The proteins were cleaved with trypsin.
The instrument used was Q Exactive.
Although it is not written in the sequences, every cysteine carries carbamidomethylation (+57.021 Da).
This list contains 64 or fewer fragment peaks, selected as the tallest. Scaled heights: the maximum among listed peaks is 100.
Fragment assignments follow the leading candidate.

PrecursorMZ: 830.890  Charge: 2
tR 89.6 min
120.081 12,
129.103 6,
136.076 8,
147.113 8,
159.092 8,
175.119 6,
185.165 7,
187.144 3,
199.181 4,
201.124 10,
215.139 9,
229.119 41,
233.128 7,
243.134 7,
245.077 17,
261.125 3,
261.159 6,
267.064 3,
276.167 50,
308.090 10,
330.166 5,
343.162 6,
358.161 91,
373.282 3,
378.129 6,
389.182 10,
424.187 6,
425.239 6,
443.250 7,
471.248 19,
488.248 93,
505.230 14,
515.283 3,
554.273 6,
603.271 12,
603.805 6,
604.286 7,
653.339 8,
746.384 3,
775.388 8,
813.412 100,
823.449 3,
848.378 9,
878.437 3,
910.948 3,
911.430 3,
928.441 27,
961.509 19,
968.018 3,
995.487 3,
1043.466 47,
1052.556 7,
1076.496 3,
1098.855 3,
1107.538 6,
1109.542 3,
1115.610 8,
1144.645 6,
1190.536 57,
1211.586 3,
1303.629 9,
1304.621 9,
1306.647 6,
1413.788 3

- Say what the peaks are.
  175.119 y1 +R, 276.167 y2 +T, 488.248 y4 +PD, 603.271 y5 +D, 813.412 y7 +PL, 928.441 y8 +D, 1043.466 y9 +D, 1190.536 y10 +F, 1303.629 y11 +L, 229.119 b2 +ID, 358.161 b3 +E, 471.248 b4 +L, 848.378 b7 +FDD, 201.124 a2, 330.166 a3, 443.250 a4, 215.139 int. EL-CO, 243.134 int. EL, 245.077 int. DE, 261.159 int. LF, 378.129 int. FDD, 505.230 int. DELF, 120.081 F immonium

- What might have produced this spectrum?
  IDELFDDPLDPDTR - firm

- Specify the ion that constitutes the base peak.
  Ion y7 is the peak at m/z 813.412: the last 7 residues (PLDPDTR), charge 1+.

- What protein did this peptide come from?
  Serpin-4, putative (IscW_ISCW023623, B7QL36, Ixodes scapularis), residues 165 to 178 (other genes whose proteins hold it: 1).

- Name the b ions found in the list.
  b2, b3, b4 and b7.